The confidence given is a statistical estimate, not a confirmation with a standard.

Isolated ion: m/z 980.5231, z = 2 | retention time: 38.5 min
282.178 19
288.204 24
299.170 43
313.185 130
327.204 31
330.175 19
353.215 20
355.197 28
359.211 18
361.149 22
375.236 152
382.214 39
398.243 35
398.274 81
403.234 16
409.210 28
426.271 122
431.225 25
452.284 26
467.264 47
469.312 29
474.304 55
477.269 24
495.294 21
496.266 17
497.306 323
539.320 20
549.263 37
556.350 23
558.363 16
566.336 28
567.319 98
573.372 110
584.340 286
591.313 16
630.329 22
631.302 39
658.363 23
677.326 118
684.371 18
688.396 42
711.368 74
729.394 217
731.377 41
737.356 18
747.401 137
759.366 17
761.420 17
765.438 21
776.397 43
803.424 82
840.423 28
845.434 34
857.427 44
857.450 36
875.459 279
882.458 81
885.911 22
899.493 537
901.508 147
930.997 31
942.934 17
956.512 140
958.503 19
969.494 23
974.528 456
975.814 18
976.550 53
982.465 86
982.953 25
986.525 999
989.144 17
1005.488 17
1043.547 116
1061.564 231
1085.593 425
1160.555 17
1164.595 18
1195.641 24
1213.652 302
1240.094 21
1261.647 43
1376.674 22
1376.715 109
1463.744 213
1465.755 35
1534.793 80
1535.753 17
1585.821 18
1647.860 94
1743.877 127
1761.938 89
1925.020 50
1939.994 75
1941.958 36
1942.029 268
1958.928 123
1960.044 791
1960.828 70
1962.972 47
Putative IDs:
1. VVNIASYQVSPNDVVSIR | very strong, 99%
PTMs: none | Explained intensity: 74% | Cleavages seen: 14 of 17 | Species: Escherichia coli | Order not shown by the fragments: V2-N3, P11-N12, I17-R18
Fragment assignments: y2 = 288.204 | int NIA = 299.170 | b3 = 313.185 | int VNI = 327.204 | y3 = 375.236 | int VNIA = 398.243 | a4 = 398.274 | b4 = 426.271 | a5 = 469.312 | y4 = 474.304 | b5 = 497.306 | y5-NH3 = 556.350 | b6-H2O = 566.336 | b6-NH3 = 567.319 | y5 = 573.372 | b6 = 584.340 | y6 = 688.396 | b7-H2O = 729.394 | b7 = 747.401 | b8-H2O = 857.450 | b8 = 875.459 | y8-NH3 = 882.458 | y8 = 899.493 | y17²⁺ = 930.997 | b9-H2O = 956.512 | y9-NH3 = 969.494 | b9 = 974.528 | y9 = 986.525 | b10-H2O = 1043.547 | b10 = 1061.564 | y10 = 1085.593 | y11-H2O = 1195.641 | y11 = 1213.652 | y12 = 1376.715 | y13 = 1463.744 | y14 = 1534.793 | b15 = 1585.821 | y15 = 1647.860 | y16-H2O = 1743.877 | parent = 1960.044

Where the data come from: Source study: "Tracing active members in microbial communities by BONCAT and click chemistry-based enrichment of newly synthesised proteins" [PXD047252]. Species in the dataset: Saccharomyces cerevisiae and Escherichia coli str. K-12 substr. W3110. Experimental condition: extract: newly synthesised protein eluate (amino acid-blocked streptavidin beads). The proteins were cleaved with trypsin. Data acquired on Bruker Daltonics timsTOF series.